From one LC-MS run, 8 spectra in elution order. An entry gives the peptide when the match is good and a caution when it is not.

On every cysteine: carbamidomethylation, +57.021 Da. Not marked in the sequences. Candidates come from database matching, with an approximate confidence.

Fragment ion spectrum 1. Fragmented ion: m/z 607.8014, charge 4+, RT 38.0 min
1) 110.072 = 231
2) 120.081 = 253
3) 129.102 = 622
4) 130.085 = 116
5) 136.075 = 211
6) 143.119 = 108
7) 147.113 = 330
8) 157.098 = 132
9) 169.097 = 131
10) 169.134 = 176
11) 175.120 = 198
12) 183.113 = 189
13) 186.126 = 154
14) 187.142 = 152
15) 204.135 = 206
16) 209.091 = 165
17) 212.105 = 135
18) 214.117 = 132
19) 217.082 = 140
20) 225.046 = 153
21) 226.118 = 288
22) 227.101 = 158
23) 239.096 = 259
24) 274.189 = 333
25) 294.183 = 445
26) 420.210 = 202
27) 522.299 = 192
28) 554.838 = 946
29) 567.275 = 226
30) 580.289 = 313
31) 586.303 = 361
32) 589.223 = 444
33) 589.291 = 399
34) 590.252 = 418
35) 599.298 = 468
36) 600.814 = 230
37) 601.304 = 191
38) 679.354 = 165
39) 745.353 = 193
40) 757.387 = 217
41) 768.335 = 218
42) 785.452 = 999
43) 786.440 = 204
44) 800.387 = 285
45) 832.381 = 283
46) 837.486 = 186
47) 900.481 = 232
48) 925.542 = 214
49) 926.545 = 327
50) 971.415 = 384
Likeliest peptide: GKEQHVTLPTHEVGESMFTDGK as its M+1 isotope, highly likely
Neutral mass: 2427.176 Da (M+1 peak)
What each peak is:
1) 110.072 = 231 [H immonium]
2) 120.081 = 253 [F immonium]
3) 129.102 = 622 [y1-H2O]
4) 130.085 = 116 [y1-NH3]
5) 136.075 = 211 [?]
6) 143.119 = 108 [?]
7) 147.113 = 330 [y1]
8) 157.098 = 132 [?]
9) 169.097 = 131 [b2-NH3]
10) 169.134 = 176 [?]
11) 175.120 = 198 [?]
12) 183.113 = 189 [?]
13) 186.126 = 154 [b2]
14) 187.142 = 152 [?]
15) 204.135 = 206 [y2]
16) 209.091 = 165 [?]
17) 212.105 = 135 [?]
18) 214.117 = 132 [?]
19) 217.082 = 140 [?]
20) 225.046 = 153 [?]
21) 226.118 = 288 [?]
22) 227.101 = 158 [?]
23) 239.096 = 259 [?]
24) 274.189 = 333 [?]
25) 294.183 = 445 [?]
26) 420.210 = 202 [y4]
27) 522.299 = 192 [?]
28) 554.838 = 946 [?]
29) 567.275 = 226 [y5]
30) 580.289 = 313 [b5]
31) 586.303 = 361 [?]
32) 589.223 = 444 [?]
33) 589.291 = 399 [?]
34) 590.252 = 418 [?]
35) 599.298 = 468 [?]
36) 600.814 = 230 [?]
37) 601.304 = 191 [?]
38) 679.354 = 165 [b6]
39) 745.353 = 193 [?]
40) 757.387 = 217 [b14^2]
41) 768.335 = 218 [y7-NH3]
42) 785.452 = 999 [?]
43) 786.440 = 204 [?]
44) 800.387 = 285 [?]
45) 832.381 = 283 [?]
46) 837.486 = 186 [?]
47) 900.481 = 232 [?]
48) 925.542 = 214 [?]
49) 926.545 = 327 [?]
50) 971.415 = 384 [y9]

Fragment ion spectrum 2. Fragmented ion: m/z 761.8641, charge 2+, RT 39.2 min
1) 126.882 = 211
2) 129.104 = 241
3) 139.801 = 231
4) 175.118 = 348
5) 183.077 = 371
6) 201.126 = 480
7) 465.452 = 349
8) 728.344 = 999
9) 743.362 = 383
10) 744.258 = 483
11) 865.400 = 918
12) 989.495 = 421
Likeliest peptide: DITNNVHYENFR as its M+1 isotope, more likely than not
Neutral mass: 1521.714 Da (M+1 peak)
What each peak is:
1) 126.882 = 211 [?]
2) 129.104 = 241 [?]
3) 139.801 = 231 [?]
4) 175.118 = 348 [y1]
5) 183.077 = 371 [?]
6) 201.126 = 480 [a2]
7) 465.452 = 349 [?]
8) 728.344 = 999 [y5]
9) 743.362 = 383 [?]
10) 744.258 = 483 [?]
11) 865.400 = 918 [y6]
12) 989.495 = 421 [?]

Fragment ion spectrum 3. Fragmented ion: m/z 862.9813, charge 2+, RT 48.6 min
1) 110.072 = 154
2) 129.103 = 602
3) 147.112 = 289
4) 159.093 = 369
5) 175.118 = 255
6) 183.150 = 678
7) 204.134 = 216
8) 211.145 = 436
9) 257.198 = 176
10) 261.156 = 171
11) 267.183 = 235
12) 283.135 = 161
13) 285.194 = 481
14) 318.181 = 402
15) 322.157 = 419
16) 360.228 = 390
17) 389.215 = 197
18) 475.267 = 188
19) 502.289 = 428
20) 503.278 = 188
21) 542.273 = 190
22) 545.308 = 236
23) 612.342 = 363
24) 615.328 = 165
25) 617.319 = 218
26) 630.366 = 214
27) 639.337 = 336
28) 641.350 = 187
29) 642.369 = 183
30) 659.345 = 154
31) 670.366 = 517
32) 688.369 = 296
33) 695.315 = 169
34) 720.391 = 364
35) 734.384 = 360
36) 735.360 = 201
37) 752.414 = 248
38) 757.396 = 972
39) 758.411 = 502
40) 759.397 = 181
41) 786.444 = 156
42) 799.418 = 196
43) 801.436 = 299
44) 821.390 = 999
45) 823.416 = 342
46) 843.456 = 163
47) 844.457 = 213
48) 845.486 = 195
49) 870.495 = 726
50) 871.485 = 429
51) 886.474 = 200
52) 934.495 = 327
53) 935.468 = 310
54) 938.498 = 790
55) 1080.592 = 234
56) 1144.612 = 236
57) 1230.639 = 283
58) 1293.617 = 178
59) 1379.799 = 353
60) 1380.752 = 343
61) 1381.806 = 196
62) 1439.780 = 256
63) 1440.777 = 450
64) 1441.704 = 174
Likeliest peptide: KGVPLYQHIADLAGNK as its M+1 isotope, almost certain
Neutral mass: 1723.948 Da (M+1 peak)
What each peak is:
1) 110.072 = 154 [H immonium]
2) 129.103 = 602 [y1-H2O]
3) 147.112 = 289 [y1]
4) 159.093 = 369 [?]
5) 175.118 = 255 [?]
6) 183.150 = 678 [?]
7) 204.134 = 216 [?]
8) 211.145 = 436 [?]
9) 257.198 = 176 [a3]
10) 261.156 = 171 [y2]
11) 267.183 = 235 [b3-H2O]
12) 283.135 = 161 [?]
13) 285.194 = 481 [b3]
14) 318.181 = 402 [y3]
15) 322.157 = 419 [?]
16) 360.228 = 390 [?]
17) 389.215 = 197 [y4]
18) 475.267 = 188 [?]
19) 502.289 = 428 [y5]
20) 503.278 = 188 [?]
21) 542.273 = 190 [internal LYQH]
22) 545.308 = 236 [b10-H2O^2]
23) 612.342 = 363 [?]
24) 615.328 = 165 [y11^2]
25) 617.319 = 218 [y6]
26) 630.366 = 214 [?]
27) 639.337 = 336 [?]
28) 641.350 = 187 [?]
29) 642.369 = 183 [?]
30) 659.345 = 154 [?]
31) 670.366 = 517 [?]
32) 688.369 = 296 [y7]
33) 695.315 = 169 [?]
34) 720.391 = 364 [y13^2]
35) 734.384 = 360 [?]
36) 735.360 = 201 [?]
37) 752.414 = 248 [internal PLYQHI]
38) 757.396 = 972 [?]
39) 758.411 = 502 [?]
40) 759.397 = 181 [?]
41) 786.444 = 156 [b7]
42) 799.418 = 196 [?]
43) 801.436 = 299 [y8]
44) 821.390 = 999 [?]
45) 823.416 = 342 [?]
46) 843.456 = 163 [?]
47) 844.457 = 213 [?]
48) 845.486 = 195 [?]
49) 870.495 = 726 [?]
50) 871.485 = 429 [?]
51) 886.474 = 200 [?]
52) 934.495 = 327 [?]
53) 935.468 = 310 [?]
54) 938.498 = 790 [y9]
55) 1080.592 = 234 [?]
56) 1144.612 = 236 [?]
57) 1230.639 = 283 [?]
58) 1293.617 = 178 [?]
59) 1379.799 = 353 [?]
60) 1380.752 = 343 [?]
61) 1381.806 = 196 [?]
62) 1439.780 = 256 [y13]
63) 1440.777 = 450 [y13 13C]
64) 1441.704 = 174 [?]

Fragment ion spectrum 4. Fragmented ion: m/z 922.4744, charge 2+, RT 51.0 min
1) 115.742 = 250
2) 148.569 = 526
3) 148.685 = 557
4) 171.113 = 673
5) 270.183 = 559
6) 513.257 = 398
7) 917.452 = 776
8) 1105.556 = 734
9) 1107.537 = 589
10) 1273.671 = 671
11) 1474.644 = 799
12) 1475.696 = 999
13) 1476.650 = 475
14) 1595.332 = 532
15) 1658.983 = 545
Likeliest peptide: VAVVGSGPAGMACAQQLAR as its M+1 isotope, about even
Neutral mass: 1842.934 Da (M+1 peak)
What each peak is:
1) 115.742 = 250 [?]
2) 148.569 = 526 [?]
3) 148.685 = 557 [?]
4) 171.113 = 673 [b2]
5) 270.183 = 559 [b3]
6) 513.257 = 398 [?]
7) 917.452 = 776 [y8]
8) 1105.556 = 734 [?]
9) 1107.537 = 589 [?]
10) 1273.671 = 671 [?]
11) 1474.644 = 799 [?]
12) 1475.696 = 999 [?]
13) 1476.650 = 475 [?]
14) 1595.332 = 532 [?]
15) 1658.983 = 545 [?]

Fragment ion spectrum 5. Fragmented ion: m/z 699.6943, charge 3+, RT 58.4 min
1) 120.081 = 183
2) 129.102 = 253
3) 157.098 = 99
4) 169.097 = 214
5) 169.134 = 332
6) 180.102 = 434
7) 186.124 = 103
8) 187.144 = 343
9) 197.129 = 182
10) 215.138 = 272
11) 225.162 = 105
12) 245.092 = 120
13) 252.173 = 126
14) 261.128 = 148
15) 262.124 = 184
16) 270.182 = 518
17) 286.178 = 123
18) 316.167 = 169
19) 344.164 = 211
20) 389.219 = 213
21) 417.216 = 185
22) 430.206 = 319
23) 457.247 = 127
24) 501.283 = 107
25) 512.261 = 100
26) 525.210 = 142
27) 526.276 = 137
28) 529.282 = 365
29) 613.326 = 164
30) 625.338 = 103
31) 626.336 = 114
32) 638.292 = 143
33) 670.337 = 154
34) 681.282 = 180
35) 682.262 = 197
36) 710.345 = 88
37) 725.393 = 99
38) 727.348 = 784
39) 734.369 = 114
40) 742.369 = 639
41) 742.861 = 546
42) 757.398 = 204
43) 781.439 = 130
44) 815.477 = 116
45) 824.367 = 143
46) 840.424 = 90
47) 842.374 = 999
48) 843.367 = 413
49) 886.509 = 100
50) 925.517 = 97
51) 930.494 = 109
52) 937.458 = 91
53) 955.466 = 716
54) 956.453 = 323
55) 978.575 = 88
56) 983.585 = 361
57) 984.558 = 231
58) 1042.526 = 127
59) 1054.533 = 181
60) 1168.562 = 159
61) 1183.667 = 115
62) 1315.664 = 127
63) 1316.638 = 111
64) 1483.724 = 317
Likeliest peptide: GVIM[Oxidation]PVPAFNVIN[Deamidated]GGSHAGNK as its M+1 isotope, highly likely
Neutral mass: 2096.061 Da (M+1 peak)
What each peak is:
1) 120.081 = 183 [F immonium]
2) 129.102 = 253 [a2]
3) 157.098 = 99 [b2]
4) 169.097 = 214 [internal PA]
5) 169.134 = 332 [internal PV-CO]
6) 180.102 = 434 [?]
7) 186.124 = 103 [?]
8) 187.144 = 343 [?]
9) 197.129 = 182 [internal PV]
10) 215.138 = 272 [?]
11) 225.162 = 105 [?]
12) 245.092 = 120 [?]
13) 252.173 = 126 [b3-H2O]
14) 261.128 = 148 [internal IM[Oxidation]]
15) 262.124 = 184 [?]
16) 270.182 = 518 [b3]
17) 286.178 = 123 [?]
18) 316.167 = 169 [internal PAF]
19) 344.164 = 211 [internal M[Oxidation]PV]
20) 389.219 = 213 [y4]
21) 417.216 = 185 [b4]
22) 430.206 = 319 [internal PAFN]
23) 457.247 = 127 [internal VIM[Oxidation]P]
24) 501.283 = 107 [?]
25) 512.261 = 100 [?]
26) 525.210 = 142 [?]
27) 526.276 = 137 [y5]
28) 529.282 = 365 [internal PAFNV]
29) 613.326 = 164 [b6]
30) 625.338 = 103 [?]
31) 626.336 = 114 [?]
32) 638.292 = 143 [?]
33) 670.337 = 154 [y7]
34) 681.282 = 180 [?]
35) 682.262 = 197 [?]
36) 710.345 = 88 [?]
37) 725.393 = 99 [?]
38) 727.348 = 784 [y8]
39) 734.369 = 114 [?]
40) 742.369 = 639 [y15^2]
41) 742.861 = 546 [?]
42) 757.398 = 204 [?]
43) 781.439 = 130 [b8]
44) 815.477 = 116 [?]
45) 824.367 = 143 [y9-H2O]
46) 840.424 = 90 [y17^2]
47) 842.374 = 999 [y9]
48) 843.367 = 413 [?]
49) 886.509 = 100 [?]
50) 925.517 = 97 [?]
51) 930.494 = 109 [?]
52) 937.458 = 91 [y10-H2O]
53) 955.466 = 716 [y10]
54) 956.453 = 323 [?]
55) 978.575 = 88 [?]
56) 983.585 = 361 [?]
57) 984.558 = 231 [?]
58) 1042.526 = 127 [b10]
59) 1054.533 = 181 [y11]
60) 1168.562 = 159 [y12]
61) 1183.667 = 115 [?]
62) 1315.664 = 127 [y13]
63) 1316.638 = 111 [?]
64) 1483.724 = 317 [y15]

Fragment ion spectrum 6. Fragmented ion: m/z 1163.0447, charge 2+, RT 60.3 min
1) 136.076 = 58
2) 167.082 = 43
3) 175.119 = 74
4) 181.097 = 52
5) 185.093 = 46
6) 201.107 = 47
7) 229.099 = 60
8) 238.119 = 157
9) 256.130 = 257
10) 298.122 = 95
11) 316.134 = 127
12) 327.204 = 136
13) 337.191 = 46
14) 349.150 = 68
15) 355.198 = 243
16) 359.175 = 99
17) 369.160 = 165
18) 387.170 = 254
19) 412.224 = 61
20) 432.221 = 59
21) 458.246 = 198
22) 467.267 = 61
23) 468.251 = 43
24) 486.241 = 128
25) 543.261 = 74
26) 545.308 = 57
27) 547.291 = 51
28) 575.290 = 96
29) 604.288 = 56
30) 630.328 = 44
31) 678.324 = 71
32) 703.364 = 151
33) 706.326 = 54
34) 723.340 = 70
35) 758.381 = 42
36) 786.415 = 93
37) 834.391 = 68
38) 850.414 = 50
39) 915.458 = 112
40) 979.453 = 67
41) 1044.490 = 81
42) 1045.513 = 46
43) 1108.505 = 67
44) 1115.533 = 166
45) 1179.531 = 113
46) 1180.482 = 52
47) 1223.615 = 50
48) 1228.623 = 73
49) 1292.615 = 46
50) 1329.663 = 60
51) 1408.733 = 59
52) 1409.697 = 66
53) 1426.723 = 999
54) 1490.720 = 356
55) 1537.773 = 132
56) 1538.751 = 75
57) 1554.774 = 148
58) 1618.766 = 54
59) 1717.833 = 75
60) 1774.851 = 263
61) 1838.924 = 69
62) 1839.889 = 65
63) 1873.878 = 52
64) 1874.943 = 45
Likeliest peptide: MPSAVGYQPTLAEEM[Oxidation]GTLQER as its M+1 isotope, more likely than not; else MPSAVGYQ[Deamidated]PTLAEEM[Oxidation]GTLQER, less likely
Neutral mass: 2324.075 Da (M+1 peak)
What each peak is (best match):
1) 136.076 = 58 [Y immonium]
2) 167.082 = 43 [?]
3) 175.119 = 74 [y1]
4) 181.097 = 52 [?]
5) 185.093 = 46 [?]
6) 201.107 = 47 [a2]
7) 229.099 = 60 [b2]
8) 238.119 = 157 [internal PSA-H2O]
9) 256.130 = 257 [internal PSA]
10) 298.122 = 95 [b3-H2O]
11) 316.134 = 127 [b3]
12) 327.204 = 136 [?]
13) 337.191 = 46 [?]
14) 349.150 = 68 [internal GYQ]
15) 355.198 = 243 [internal PSAV]
16) 359.175 = 99 [a4]
17) 369.160 = 165 [b4-H2O]
18) 387.170 = 254 [b4]
19) 412.224 = 61 [?]
20) 432.221 = 59 [y3]
21) 458.246 = 198 [a5]
22) 467.267 = 61 [?]
23) 468.251 = 43 [?]
24) 486.241 = 128 [b5]
25) 543.261 = 74 [b6]
26) 545.308 = 57 [y4]
27) 547.291 = 51 [?]
28) 575.290 = 96 [?]
29) 604.288 = 56 [?]
30) 630.328 = 44 [?]
31) 678.324 = 71 [a7]
32) 703.364 = 151 [y6]
33) 706.326 = 54 [b7]
34) 723.340 = 70 [?]
35) 758.381 = 42 [?]
36) 786.415 = 93 [y7-CH4SO]
37) 834.391 = 68 [b8]
38) 850.414 = 50 [y7]
39) 915.458 = 112 [y8-CH4SO]
40) 979.453 = 67 [y8]
41) 1044.490 = 81 [?]
42) 1045.513 = 46 [?]
43) 1108.505 = 67 [y9]
44) 1115.533 = 166 [y10-CH4SO]
45) 1179.531 = 113 [y10]
46) 1180.482 = 52 [?]
47) 1223.615 = 50 [?]
48) 1228.623 = 73 [y11-CH4SO]
49) 1292.615 = 46 [y11]
50) 1329.663 = 60 [y12-CH4SO]
51) 1408.733 = 59 [?]
52) 1409.697 = 66 [?]
53) 1426.723 = 999 [y13-CH4SO]
54) 1490.720 = 356 [y13]
55) 1537.773 = 132 [?]
56) 1538.751 = 75 [?]
57) 1554.774 = 148 [y14-CH4SO]
58) 1618.766 = 54 [y14]
59) 1717.833 = 75 [y15-CH4SO]
60) 1774.851 = 263 [?]
61) 1838.924 = 69 [?]
62) 1839.889 = 65 [?]
63) 1873.878 = 52 [?]
64) 1874.943 = 45 [?]

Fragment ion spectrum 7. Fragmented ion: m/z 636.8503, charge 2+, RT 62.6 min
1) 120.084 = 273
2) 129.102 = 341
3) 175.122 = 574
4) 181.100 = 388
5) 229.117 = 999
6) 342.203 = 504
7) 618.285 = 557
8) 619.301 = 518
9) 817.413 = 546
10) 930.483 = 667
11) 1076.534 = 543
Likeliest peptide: VEILVLDEADR as its M+1 isotope, highly likely
Neutral mass: 1271.686 Da (M+1 peak)
What each peak is:
1) 120.084 = 273 [?]
2) 129.102 = 341 [?]
3) 175.122 = 574 [y1]
4) 181.100 = 388 [?]
5) 229.117 = 999 [b2]
6) 342.203 = 504 [b3]
7) 618.285 = 557 [?]
8) 619.301 = 518 [?]
9) 817.413 = 546 [y7]
10) 930.483 = 667 [y8]
11) 1076.534 = 543 [?]

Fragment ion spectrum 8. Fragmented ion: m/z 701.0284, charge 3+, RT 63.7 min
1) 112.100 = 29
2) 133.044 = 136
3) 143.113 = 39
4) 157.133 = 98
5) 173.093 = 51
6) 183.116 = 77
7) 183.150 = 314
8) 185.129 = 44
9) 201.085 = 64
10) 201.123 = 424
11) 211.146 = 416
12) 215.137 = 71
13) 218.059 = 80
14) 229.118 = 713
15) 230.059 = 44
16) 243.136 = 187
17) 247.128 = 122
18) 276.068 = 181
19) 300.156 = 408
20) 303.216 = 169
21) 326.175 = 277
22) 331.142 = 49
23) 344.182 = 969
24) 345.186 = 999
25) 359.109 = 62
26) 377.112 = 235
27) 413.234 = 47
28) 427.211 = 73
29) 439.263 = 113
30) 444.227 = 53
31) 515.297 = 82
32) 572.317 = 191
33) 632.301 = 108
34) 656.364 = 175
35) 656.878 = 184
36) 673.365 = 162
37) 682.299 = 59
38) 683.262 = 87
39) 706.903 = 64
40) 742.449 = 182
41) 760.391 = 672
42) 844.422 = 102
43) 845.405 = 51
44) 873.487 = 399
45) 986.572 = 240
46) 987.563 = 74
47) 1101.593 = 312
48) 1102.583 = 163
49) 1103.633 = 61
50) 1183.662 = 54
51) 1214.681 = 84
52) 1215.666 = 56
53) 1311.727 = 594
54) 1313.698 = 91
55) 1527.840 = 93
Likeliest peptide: VEALCDTPIDIISTGPDRK as its M+1 isotope, almost certain
Neutral mass: 2100.063 Da (M+1 peak)
What each peak is:
1) 112.100 = 29 [?]
2) 133.044 = 136 [C(cam) immonium]
3) 143.113 = 39 [?]
4) 157.133 = 98 [internal AL-CO]
5) 173.093 = 51 [internal EA-CO]
6) 183.116 = 77 [?]
7) 183.150 = 314 [internal PI-CO]
8) 185.129 = 44 [internal AL]
9) 201.085 = 64 [internal EA]
10) 201.123 = 424 [a2]
11) 211.146 = 416 [internal PI]
12) 215.137 = 71 [?]
13) 218.059 = 80 [?]
14) 229.118 = 713 [b2]
15) 230.059 = 44 [?]
16) 243.136 = 187 [?]
17) 247.128 = 122 [?]
18) 276.068 = 181 [internal CD]
19) 300.156 = 408 [b3]
20) 303.216 = 169 [y2]
21) 326.175 = 277 [internal PID]
22) 331.142 = 49 [?]
23) 344.182 = 969 [?]
24) 345.186 = 999 [?]
25) 359.109 = 62 [?]
26) 377.112 = 235 [internal CDT]
27) 413.234 = 47 [b4]
28) 427.211 = 73 [?]
29) 439.263 = 113 [?]
30) 444.227 = 53 [?]
31) 515.297 = 82 [y4]
32) 572.317 = 191 [y5]
33) 632.301 = 108 [?]
34) 656.364 = 175 [y12^2]
35) 656.878 = 184 [?]
36) 673.365 = 162 [y6]
37) 682.299 = 59 [?]
38) 683.262 = 87 [?]
39) 706.903 = 64 [y13^2]
40) 742.449 = 182 [?]
41) 760.391 = 672 [y7]
42) 844.422 = 102 [y15^2]
43) 845.405 = 51 [?]
44) 873.487 = 399 [y8]
45) 986.572 = 240 [y9]
46) 987.563 = 74 [?]
47) 1101.593 = 312 [y10]
48) 1102.583 = 163 [?]
49) 1103.633 = 61 [?]
50) 1183.662 = 54 [?]
51) 1214.681 = 84 [y11]
52) 1215.666 = 56 [?]
53) 1311.727 = 594 [y12]
54) 1313.698 = 91 [?]
55) 1527.840 = 93 [?]

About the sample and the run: Metaproteomic profiling of the symbiont-bearing trophosome of a methane-seep tubeworm, integrated with symbiont genome and holobiont transcriptome data, to study host-symbiont interdependence. Trophosome tissue from three individuals served as replicates; there are no experimental treatment groups. Trophosome proteins extracted, separated by SDS-PAGE, in-gel trypsin digested; LC-MS/MS on LTQ Orbitrap; Mascot search against host and symbiont databases, emPAI quantitation. Conditions of this sample: organism: Paraescarpia echinospica with endosymbiont; material: trophosome; setting: deep-sea cold seep. The proteins underwent trypsin digestion. Source instrument: LTQ Orbitrap.